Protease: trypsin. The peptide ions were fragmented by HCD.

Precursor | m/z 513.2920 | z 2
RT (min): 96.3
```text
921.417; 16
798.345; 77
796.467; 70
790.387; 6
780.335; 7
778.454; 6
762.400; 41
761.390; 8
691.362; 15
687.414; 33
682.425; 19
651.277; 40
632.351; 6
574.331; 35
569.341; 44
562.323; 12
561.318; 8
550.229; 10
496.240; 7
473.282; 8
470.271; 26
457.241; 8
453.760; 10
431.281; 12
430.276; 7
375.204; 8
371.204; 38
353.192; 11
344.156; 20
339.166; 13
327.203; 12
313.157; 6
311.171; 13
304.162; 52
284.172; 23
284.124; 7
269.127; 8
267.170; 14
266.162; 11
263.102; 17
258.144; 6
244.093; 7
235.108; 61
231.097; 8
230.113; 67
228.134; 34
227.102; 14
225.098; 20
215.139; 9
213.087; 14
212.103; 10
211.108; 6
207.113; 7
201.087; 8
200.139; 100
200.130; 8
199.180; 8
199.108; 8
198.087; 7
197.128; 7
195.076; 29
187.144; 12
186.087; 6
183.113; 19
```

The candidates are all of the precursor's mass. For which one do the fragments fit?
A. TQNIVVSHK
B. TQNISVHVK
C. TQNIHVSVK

A fits best.

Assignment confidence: 99%
Peak identities: y2 = 284.17, y3 = 371.20, y4 = 470.27, y5 = 569.34, y6 = 682.43, y7 = 796.47, b2 = 230.11, b3 = 344.16, b4 = 457.24, y2-H2O = 266.16, y3-H2O = 353.19, y7-H2O = 778.45, y8-H2O^2+ = 453.76, b2-H2O = 212.10, b2-NH3 = 213.09, int(NIV) = 327.20